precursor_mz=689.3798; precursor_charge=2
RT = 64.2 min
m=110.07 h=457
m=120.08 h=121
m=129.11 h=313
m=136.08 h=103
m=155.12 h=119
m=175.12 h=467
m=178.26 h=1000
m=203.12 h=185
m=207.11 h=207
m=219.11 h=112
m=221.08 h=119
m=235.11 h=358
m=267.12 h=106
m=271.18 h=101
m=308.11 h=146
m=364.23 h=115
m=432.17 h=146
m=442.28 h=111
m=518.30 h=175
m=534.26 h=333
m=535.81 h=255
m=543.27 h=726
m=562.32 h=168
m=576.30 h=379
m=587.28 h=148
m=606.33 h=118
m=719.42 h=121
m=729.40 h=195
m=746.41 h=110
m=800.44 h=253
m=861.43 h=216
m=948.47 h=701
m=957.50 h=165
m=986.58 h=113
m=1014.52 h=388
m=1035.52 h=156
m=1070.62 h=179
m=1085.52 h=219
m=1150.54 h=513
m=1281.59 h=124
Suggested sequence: ILHGSAVLPAEDR, 90%
Modified residues: none; Error: +2.8 ppm; Share of listed intensity explained: 21%; Bonds covered: 5 of 12; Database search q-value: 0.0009; Species: Rhizobium etli; Residues whose order the peaks leave open: S5-L8, P9-D12
Peak labels:
175.12 y1
110.07 imm. H
1014.52 y10
576.30 y11^2
957.50 y9
587.28 y5
364.23 b3
Looks chimeric with: YMHSDIDTLER, charge 2, m/z 690.32; its peaks: b3 432.17, y4 518.30, y6 746.41, y7 861.43, y8 948.47, y9 1085.52

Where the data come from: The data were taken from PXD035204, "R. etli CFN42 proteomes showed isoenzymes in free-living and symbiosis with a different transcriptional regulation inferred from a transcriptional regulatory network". Organism(s): Rhizobium etli CFN 42. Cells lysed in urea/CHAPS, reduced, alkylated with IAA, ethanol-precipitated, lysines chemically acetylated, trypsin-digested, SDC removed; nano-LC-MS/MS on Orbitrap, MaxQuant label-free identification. Experimental condition: strain: CFN42; material: free-living cells; setting: free-living culture; time: 6 h growth; medium: minimal medium with ammonium chloride and succinate. Protease used: trypsin. Instrument: LTQ, HCD.